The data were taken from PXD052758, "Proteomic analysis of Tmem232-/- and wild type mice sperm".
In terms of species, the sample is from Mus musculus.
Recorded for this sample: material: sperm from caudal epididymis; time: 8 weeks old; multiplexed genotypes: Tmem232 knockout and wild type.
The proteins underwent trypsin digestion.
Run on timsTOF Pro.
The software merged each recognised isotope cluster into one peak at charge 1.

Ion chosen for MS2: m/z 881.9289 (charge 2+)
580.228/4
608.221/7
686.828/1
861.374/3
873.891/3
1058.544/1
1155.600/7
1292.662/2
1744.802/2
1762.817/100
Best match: MAQNYPGVNVDELGQK
Assignment confidence: about even
Other candidates: none in contention
Annotation: y10 (1058.544), y11 (1155.600)